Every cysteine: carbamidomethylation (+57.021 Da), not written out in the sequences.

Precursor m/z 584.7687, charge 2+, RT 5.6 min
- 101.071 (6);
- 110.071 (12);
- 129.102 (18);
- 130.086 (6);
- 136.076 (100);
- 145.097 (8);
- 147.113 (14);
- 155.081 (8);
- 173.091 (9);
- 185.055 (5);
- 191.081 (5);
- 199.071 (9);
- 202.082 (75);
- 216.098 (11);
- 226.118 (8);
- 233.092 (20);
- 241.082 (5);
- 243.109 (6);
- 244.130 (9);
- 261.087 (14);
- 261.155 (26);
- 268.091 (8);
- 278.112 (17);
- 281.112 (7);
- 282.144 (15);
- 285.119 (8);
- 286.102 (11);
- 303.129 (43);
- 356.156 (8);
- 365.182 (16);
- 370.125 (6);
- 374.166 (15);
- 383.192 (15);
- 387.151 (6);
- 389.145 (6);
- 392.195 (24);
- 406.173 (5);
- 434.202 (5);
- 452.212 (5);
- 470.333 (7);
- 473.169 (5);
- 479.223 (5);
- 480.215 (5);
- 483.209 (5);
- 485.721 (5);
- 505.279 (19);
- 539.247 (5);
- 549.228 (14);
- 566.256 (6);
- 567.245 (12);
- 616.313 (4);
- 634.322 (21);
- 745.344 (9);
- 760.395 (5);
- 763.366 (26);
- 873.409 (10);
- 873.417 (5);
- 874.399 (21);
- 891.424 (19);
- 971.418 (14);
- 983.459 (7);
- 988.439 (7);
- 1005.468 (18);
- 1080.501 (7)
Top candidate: YNQEELMNK, 99%
PTMs: none
Molecular formula: C49H77N13O18S
Monoisotopic mass: 1167.5230 Da
Error: -0.2 ppm
Bonds covered: 8 of 8
Order not fixed by the main ion series: none
Labelled peaks: 136.076 -> Y immonium, 261.155 -> y2, 763.366 -> y6, 392.195 -> y3, 634.322 -> y5, 874.399 -> y7-NH3, 891.424 -> y7, 505.279 -> y4, 129.102 -> y1-H2O, 1005.468 -> y8, 278.112 -> b2, 261.087 -> b2-NH3, 147.113 -> y1, 244.130 -> y2-NH3, 988.439 -> y8-NH3, 101.071 -> Q immonium, 243.109 -> internal-NQ, 389.145 -> b3-NH3, 130.086 -> y1-NH3, 387.151 -> internal-QEE, 873.417 -> y7-H2O, 406.173 -> b3, 616.313 -> y5-H2O

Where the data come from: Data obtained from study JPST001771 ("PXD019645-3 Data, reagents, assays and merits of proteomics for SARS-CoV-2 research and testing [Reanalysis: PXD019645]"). The sample: material: cells. enzyme=trypsin. Note that the instrument was Orbitrap Fusion Lumos.